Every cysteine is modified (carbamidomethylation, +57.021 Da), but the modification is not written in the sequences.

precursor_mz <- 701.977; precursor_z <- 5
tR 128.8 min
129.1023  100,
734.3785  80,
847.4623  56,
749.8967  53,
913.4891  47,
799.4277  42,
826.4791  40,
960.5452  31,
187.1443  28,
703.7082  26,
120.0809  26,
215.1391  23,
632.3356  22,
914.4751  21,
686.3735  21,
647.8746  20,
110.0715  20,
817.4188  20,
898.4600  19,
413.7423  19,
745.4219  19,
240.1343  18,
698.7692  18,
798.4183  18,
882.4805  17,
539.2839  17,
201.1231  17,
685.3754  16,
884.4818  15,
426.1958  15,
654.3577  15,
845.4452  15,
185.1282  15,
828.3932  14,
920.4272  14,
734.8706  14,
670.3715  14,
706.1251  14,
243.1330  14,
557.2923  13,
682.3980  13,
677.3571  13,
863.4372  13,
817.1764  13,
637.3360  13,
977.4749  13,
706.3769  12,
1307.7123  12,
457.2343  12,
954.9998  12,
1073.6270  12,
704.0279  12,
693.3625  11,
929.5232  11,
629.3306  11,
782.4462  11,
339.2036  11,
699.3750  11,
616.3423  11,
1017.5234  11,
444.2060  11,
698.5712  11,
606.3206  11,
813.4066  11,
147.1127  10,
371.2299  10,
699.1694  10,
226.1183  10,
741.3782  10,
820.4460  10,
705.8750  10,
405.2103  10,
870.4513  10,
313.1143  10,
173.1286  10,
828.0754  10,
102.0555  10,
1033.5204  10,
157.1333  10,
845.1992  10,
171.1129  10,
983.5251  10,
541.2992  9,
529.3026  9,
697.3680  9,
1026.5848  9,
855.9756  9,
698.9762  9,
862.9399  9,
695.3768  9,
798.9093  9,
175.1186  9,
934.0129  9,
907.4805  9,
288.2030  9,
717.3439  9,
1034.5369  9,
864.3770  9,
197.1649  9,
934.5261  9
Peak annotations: 102.06 immonium E; 110.07 immonium H; 129.10 y1-H2O+; 147.11 y1+; 371.23 b3+; 405.21 y4+; 632.34 y6+; 654.36 y12++; 685.38 b13++; 686.37 b6+; 698.57 precursor-NH3^5; 698.77 precursor-NH3^5 M+1; 698.98 precursor-NH3^5 M+2; 734.38 y13++; 741.38 b14-NH3++; 745.42 y7+; 749.90 b14++; 798.42 y14++; 799.43 b15++; 847.46 b16-NH3++; 855.98 b16++; 862.94 y15++; 863.44 y15++ M+1; 882.48 y8+; 898.46 y16++; 955.00 y17++; 983.53 y9+; 1307.71 y12+
Peptide matches:
1. KLELSDNRVSGGLEVLAEKCPNLTHLNLSGNK: 99%
Theoretical neutral mass: 3504.8359 Da; Intensity explained: 40%; Cleavages seen: 16 of 31; Protein match: Acidic leucine-rich nuclear phosphoprotein 32 family member A (ANP32A, P39687); Residues: 68-99; Species: Homo sapiens; Neutral mass: 3504.849 Da; Residues whose order the peaks leave open: K1-E3, L4-D6, N7-L13, P21-L23, N27-L28, S29-N31

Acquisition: Source species: Homo sapiens. Recorded for this sample: material: FFPE prostate tissue; extract: whole cell protein extract; method: super-SILAC spike-in, SAX fractionation, Q Exactive. Digestion: trypsin. Peptides were fragmented with HCD.